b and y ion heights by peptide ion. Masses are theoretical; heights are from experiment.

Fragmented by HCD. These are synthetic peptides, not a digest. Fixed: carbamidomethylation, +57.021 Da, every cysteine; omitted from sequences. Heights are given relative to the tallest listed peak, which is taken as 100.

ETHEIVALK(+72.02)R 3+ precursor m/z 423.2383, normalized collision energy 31
175.119[19%] = y1
188.121[1%] = y2^2
231.098[1%] = b2
244.663[11%] = y3^2
280.182[6%] = y4^2
305.645[2%] = b5^2
329.716[1%] = y5^2
355.179[1%] = b6^2
368.156[8%] = b3
375.235[43%] = y2
488.319[57%] = y3
497.199[25%] = b4
519.309[1%] = y8^2
547.298[1%] = b9^2
559.356[100%] = y4
569.833[1%] = y9^2
610.283[27%] = b5
658.425[12%] = y5
709.352[7%] = b6
771.509[1%] = y6
780.389[3%] = b7
893.473[1%] = b8
900.551[1%] = y7

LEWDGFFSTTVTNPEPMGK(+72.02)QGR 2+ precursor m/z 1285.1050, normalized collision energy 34
175.119[42%] = y1
617.337[19%] = y5
845.430[100%] = y7
1071.525[96%] = y9
1185.568[35%] = y10
1286.616[91%] = y11
1486.732[23%] = y13
1674.812[32%] = y15

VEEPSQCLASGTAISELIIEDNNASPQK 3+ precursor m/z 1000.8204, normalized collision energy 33
147.113[30%] = y1
229.118[21%] = b2
275.171[20%] = y2
358.161[17%] = b3
372.224[41%] = y3
459.256[22%] = y4
1002.449[100%] = y9
1115.533[20%] = y10
1228.617[30%] = y11